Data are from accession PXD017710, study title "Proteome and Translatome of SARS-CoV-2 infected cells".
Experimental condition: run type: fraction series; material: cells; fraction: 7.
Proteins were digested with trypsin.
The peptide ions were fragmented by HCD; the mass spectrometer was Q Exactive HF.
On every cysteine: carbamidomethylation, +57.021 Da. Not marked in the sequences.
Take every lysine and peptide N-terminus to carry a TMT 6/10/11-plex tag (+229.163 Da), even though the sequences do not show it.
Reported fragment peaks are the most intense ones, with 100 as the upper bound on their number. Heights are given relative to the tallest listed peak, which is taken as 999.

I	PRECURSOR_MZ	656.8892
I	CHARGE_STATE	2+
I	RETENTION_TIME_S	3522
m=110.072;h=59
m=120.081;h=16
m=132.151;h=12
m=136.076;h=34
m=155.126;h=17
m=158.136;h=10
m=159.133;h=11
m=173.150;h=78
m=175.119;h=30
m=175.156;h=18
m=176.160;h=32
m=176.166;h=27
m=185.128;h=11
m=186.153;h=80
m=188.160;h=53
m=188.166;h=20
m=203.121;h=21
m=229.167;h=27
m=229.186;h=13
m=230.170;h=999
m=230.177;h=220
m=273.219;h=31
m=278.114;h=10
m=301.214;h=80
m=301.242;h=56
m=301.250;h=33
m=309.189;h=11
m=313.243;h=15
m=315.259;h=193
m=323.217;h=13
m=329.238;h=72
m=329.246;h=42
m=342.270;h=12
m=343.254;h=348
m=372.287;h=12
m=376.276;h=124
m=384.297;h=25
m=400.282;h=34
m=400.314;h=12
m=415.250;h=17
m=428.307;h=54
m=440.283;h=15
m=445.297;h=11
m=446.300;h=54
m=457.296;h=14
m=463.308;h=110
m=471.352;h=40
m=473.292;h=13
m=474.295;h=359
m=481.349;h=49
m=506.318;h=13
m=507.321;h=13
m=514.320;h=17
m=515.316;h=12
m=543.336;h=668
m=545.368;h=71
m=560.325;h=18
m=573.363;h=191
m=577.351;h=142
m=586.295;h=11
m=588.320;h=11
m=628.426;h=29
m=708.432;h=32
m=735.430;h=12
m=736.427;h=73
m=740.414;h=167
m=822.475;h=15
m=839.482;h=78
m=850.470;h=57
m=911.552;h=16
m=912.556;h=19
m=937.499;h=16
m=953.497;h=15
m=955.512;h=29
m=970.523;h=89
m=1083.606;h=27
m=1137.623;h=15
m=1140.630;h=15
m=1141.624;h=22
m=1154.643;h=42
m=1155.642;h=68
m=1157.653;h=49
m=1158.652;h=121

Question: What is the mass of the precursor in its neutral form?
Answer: Take the m/z, subtract 1.00728, multiply what remains by 2, and you get 1311.764 Da.

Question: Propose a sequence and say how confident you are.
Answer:
1. LMVYNSK (very high)

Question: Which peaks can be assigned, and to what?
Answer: 136.076 = Y immonium, 230.170 = cleaved tag, 315.259 = a1, 343.254 = b1, 376.276 = y1, 445.297 = y2-H2O, 446.300 = a2, 463.308 = y2, 474.295 = b2, 545.368 = a3, 560.325 = y3-NH3, 573.363 = b3, 577.351 = y3, 708.432 = a4, 736.427 = b4, 740.414 = y4, 822.475 = a5, 839.482 = y5, 850.470 = b5, 937.499 = b6, 953.497 = y6-NH3, 970.523 = y6

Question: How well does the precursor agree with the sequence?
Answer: Theoretical m/z 656.8886; mass error +0.9 ppm.

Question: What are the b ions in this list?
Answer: b1, b2, b3, b4, b5 and b6.